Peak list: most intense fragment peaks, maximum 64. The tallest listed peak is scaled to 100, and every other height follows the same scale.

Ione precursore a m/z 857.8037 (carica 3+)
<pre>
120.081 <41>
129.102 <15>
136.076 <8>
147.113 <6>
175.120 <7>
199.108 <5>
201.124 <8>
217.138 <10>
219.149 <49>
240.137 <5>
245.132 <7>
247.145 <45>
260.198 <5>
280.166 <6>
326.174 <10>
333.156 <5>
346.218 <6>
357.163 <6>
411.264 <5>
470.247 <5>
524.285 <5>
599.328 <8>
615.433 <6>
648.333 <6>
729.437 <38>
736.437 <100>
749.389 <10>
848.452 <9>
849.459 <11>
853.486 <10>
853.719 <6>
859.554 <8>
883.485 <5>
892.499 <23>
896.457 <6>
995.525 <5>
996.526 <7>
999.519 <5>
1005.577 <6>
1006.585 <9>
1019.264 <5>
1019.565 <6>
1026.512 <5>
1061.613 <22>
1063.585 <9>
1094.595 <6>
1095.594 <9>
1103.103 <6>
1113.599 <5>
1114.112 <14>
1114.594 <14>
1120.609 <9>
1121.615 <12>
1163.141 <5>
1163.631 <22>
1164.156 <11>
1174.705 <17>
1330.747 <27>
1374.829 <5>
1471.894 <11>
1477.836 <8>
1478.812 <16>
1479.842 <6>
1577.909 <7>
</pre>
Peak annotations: {"y1 +K": 147.113, "y2 +L": 260.198, "y6": 729.437, "y7 +Y": 892.499, "y8 +I": 1005.577, "y9 +D": 1120.609, "y11 +PL": 1330.747, "y12 +F": 1477.836, "y19++": 1113.599, "y20++ +V": 1163.141, "b2 +FV": 247.145, "b3 +V": 346.218, "b9": 995.525, "b10 +V": 1094.595, "y1-H2O": 129.102, "a2": 219.149, "internal-PLD": 326.174, "internal-PMQ": 357.163, "internal-PMQL": 470.247, "Imm-F": 120.081, "Imm-Y": 136.076, "y9 M+1": 1121.615}
Proposed sequence: FVVTGAYEKVFPLDIYPMQLLK
Posterior probability: 99%
Next best: -
Formula: C125H191N25O31S; Calculated monoisotopic mass: 2570.3859 Da; Share of listed intensity explained: 43%; Backbone bonds with an ion: 11 of 21; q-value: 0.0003

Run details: Species in the dataset: Cellulophaga lytica and Pseudosulfitobacter pseudonitzschiae. The sample: material: cells from agar colonies; medium: RMAR agar (1.2% agar). Proteins were cut into peptides with trypsin. Instrument used: Orbitrap Exploris 480. Fragmentation used: HCD.